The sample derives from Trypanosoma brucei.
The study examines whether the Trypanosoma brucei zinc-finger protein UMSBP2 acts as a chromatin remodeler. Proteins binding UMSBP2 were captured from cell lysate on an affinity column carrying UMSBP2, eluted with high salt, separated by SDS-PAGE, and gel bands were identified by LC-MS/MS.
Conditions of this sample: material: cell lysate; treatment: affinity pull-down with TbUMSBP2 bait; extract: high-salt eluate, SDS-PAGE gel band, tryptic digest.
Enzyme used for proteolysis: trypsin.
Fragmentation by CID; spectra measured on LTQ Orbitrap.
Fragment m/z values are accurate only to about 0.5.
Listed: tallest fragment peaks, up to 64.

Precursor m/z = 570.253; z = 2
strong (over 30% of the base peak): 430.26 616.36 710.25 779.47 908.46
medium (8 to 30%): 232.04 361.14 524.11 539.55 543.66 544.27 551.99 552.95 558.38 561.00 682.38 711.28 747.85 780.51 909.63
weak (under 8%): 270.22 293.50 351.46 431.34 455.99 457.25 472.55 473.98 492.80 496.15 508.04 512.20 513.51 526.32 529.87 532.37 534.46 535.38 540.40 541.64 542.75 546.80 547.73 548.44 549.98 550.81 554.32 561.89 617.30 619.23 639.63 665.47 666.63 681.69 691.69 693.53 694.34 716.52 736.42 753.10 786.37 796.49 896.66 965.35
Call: AC(cam)EYWPTGR
P(correct): 99%
Not ruled out: none
Modified residues: carbamidomethylation on C2
Cleavages seen: 5 of 8
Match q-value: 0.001
Neutral mass: 1138.491 Da
Stretches of unproven order: A1-C2, P6-G8
Peak labels: 232.04 (b2 or y2) | 361.14 (b3) | 430.26 (y4) | 431.34 (y4 M+1) | 524.11 (b4) | 616.36 (y5) | 617.30 (y5 M+1) | 710.25 (b5) | 711.28 (b5 M+1) | 779.47 (y6) | 780.51 (y6 M+1) | 908.46 (y7) | 909.63 (y7 M+1) | 965.35 (b8)